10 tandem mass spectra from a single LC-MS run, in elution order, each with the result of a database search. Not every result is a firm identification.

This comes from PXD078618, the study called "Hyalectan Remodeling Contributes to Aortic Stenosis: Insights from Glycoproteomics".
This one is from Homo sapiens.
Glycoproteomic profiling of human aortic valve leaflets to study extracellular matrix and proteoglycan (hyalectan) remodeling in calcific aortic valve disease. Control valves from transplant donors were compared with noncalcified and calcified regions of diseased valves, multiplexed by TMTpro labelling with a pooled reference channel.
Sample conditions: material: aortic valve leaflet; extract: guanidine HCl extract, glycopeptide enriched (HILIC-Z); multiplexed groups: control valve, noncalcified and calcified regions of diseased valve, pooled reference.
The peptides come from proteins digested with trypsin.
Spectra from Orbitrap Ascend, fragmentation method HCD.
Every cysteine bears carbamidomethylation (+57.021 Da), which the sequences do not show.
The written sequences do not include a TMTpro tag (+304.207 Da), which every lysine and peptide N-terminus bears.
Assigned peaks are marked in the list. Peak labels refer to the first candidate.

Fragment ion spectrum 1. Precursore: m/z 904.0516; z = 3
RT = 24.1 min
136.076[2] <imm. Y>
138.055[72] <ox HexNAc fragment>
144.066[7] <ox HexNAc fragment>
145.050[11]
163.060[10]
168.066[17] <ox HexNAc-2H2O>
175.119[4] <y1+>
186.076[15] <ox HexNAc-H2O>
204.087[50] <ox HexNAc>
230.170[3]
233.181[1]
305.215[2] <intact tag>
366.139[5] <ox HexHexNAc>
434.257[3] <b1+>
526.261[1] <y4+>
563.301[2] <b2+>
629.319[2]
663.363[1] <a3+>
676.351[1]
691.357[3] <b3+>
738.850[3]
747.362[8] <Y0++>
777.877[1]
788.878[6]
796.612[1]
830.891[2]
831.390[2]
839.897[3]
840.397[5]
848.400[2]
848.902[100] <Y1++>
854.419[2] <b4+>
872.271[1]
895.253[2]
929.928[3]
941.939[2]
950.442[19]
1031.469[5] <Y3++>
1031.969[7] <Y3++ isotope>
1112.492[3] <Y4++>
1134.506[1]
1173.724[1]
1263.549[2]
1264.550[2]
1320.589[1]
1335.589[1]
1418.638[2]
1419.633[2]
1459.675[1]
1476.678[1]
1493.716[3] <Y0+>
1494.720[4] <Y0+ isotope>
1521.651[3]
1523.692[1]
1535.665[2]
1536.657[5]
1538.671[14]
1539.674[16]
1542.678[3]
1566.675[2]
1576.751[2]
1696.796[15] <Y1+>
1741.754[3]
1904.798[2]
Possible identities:
  EEQYN(+1216.42)STYR 0.90
PTMs: an N-glycan of composition HexNAc2Hex5 on N5
Monoisotopic mass: 2709.1347 Da
Explained intensity: 69%

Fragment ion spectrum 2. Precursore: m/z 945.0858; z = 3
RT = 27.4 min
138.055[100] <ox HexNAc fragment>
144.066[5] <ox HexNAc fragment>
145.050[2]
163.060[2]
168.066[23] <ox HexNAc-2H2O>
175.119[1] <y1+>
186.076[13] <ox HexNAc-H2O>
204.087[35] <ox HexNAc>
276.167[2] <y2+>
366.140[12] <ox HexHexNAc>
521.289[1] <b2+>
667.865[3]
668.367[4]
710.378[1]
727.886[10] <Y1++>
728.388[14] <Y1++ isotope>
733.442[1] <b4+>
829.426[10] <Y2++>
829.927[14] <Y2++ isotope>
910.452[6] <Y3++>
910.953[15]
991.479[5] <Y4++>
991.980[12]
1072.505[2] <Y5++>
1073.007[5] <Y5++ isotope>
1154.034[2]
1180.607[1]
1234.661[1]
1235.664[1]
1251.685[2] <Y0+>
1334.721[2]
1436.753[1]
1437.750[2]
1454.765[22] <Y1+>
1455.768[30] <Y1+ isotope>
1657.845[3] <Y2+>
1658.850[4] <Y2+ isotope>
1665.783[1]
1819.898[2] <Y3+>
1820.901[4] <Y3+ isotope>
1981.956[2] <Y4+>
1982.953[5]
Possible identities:
  SELVN(+1581.56)ETR 0.90
PTMs: an N-glycan of composition HexNAc3Hex6 on N5
Monoisotopic mass: 2832.2342 Da
Explained intensity: 85%
Source protein: Sushi domain-containing protein 2 (SUSD2, Q9UGT4)
Protein positions: 158-165

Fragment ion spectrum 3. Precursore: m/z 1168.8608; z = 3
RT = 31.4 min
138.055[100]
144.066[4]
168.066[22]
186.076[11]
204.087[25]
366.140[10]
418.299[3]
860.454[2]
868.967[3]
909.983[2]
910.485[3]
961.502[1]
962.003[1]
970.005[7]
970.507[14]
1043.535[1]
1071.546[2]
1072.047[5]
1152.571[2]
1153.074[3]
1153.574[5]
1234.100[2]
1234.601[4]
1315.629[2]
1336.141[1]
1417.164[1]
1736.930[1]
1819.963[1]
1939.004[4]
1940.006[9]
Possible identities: unidentified

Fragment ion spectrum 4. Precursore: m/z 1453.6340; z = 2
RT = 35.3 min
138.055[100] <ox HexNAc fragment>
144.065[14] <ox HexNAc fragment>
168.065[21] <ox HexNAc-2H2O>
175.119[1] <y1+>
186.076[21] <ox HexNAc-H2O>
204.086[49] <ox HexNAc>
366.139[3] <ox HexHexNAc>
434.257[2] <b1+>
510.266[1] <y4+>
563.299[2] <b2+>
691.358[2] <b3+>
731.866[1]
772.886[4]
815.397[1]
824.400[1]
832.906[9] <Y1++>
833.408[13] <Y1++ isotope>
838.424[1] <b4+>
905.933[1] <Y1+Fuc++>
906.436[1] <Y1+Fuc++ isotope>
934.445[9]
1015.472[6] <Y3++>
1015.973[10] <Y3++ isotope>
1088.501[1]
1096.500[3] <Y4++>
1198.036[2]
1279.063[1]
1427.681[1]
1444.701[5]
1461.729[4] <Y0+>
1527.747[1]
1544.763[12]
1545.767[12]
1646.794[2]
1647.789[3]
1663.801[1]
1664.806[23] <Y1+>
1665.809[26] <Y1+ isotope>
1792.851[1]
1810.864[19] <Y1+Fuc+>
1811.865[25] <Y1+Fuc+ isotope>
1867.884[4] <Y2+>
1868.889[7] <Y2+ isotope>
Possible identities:
  EEQFN(+1444.53)STFR 0.90
PTMs: an N-glycan of composition HexNAc4Hex3Fuc1 on N5
Monoisotopic mass: 2905.2559 Da
Explained intensity: 86%
Source protein: Immunoglobulin heavy constant gamma 2 (IGHG2, P01859)
Protein positions: 172-180

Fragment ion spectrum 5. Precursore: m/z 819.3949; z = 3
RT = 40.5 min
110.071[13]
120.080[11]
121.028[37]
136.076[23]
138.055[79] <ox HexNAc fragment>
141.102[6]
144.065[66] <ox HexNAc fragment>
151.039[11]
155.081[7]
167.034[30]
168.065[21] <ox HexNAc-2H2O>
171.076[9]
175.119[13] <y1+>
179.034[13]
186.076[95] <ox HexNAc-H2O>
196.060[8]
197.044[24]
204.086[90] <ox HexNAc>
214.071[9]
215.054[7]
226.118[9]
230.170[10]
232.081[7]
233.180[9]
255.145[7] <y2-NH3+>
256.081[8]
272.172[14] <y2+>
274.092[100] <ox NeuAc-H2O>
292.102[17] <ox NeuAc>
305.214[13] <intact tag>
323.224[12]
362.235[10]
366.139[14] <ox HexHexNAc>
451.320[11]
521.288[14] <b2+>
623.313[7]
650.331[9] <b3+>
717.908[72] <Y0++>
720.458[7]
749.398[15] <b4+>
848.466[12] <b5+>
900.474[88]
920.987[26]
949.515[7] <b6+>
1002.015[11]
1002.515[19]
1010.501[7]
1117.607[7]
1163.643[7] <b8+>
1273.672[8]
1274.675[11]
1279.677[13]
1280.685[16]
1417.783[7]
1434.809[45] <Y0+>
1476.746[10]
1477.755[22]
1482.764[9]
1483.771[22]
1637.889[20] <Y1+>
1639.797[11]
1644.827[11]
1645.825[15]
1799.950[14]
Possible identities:
  TDEVVTLTPR with O-linked sugar of composition HexNAc2Hex2NeuAc1 (+1021.360 Da); the site is not settled 0.90

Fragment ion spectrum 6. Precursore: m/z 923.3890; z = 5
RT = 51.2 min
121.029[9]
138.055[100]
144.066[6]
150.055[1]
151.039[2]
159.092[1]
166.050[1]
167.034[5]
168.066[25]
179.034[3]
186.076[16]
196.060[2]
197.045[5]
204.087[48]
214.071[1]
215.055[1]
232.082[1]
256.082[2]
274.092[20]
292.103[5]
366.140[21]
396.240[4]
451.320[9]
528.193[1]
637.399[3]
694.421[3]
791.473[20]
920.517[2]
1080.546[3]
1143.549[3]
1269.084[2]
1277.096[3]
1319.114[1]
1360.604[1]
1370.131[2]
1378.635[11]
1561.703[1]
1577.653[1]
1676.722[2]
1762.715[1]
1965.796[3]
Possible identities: no confident match

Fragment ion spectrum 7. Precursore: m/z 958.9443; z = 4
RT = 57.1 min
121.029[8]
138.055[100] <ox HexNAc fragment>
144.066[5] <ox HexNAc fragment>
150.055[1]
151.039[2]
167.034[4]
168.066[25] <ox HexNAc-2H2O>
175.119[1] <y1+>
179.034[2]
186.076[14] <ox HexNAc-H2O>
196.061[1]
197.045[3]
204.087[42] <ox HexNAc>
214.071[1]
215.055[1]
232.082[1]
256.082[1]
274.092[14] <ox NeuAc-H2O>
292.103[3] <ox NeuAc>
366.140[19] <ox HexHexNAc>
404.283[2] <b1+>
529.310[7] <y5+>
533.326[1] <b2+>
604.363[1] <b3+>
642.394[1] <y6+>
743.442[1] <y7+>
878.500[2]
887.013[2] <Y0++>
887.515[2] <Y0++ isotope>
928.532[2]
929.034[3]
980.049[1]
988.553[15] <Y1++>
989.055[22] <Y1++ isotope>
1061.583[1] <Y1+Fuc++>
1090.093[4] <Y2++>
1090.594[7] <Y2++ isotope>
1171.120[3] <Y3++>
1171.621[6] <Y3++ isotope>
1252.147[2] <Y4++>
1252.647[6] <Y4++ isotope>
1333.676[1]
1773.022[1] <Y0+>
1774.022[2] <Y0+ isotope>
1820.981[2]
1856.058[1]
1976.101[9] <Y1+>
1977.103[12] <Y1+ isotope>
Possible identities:
  VEAAQN(+2059.73)LTLPGSLR 0.90
PTMs: an N-glycan of composition HexNAc4Hex5Fuc1NeuAc1 on N6
Monoisotopic mass: 3831.7466 Da
Explained intensity: 90%
Source protein: Tenascin (TNC, P24821)
Protein positions: 1387-1400

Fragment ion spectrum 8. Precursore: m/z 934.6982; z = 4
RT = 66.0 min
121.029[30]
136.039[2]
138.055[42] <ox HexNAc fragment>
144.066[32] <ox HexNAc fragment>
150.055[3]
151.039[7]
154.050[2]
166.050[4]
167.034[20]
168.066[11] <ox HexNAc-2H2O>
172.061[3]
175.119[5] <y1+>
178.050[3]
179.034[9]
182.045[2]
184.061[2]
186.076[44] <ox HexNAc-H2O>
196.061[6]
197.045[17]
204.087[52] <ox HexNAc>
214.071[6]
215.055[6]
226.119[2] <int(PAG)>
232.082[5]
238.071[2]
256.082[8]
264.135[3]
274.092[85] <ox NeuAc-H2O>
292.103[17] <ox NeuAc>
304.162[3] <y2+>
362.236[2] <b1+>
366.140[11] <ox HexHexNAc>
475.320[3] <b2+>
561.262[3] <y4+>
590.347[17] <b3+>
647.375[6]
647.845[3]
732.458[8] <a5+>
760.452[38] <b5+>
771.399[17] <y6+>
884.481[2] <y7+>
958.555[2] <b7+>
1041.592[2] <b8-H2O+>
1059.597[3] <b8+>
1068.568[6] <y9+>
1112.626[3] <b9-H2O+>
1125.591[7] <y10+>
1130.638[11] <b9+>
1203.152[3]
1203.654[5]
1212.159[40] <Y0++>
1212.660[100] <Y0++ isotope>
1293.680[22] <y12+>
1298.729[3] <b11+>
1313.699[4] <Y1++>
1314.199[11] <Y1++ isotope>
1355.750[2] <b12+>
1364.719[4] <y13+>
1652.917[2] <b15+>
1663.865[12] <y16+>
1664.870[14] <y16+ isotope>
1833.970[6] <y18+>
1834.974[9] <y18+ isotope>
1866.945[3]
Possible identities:
  GLDGLPTTAPAGPSLPIQEER with O-linked sugar of composition HexNAc2Hex2NeuAc2 (+1312.455 Da) (unlocalised) 0.90

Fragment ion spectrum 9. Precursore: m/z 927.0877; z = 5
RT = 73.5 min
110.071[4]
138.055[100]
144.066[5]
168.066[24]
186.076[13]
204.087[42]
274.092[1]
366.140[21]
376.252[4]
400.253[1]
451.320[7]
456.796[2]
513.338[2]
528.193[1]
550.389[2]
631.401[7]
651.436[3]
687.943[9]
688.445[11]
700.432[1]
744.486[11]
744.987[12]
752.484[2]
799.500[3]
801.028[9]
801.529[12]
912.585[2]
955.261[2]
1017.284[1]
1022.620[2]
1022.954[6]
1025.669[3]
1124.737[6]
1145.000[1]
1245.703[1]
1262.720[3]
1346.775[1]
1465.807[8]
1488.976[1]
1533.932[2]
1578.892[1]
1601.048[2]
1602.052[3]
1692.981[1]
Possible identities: unknown

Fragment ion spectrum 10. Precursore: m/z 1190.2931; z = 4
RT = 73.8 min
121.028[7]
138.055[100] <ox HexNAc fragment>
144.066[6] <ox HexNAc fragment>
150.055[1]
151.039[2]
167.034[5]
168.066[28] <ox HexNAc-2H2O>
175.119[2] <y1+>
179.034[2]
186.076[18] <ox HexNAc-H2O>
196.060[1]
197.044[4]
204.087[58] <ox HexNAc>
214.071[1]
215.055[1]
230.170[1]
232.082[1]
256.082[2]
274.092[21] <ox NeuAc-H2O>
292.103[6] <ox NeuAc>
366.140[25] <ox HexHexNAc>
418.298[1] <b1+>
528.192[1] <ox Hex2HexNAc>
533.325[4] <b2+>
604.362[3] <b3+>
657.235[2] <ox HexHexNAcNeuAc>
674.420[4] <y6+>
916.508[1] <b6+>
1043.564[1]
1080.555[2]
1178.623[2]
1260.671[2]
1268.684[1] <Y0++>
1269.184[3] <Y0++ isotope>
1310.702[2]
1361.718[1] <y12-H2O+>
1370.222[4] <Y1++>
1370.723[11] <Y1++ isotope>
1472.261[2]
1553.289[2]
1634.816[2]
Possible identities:
  LDAPTNLQFVNETDSTVLVR plus an N-glycan near 2222 Da; its composition is open 0.90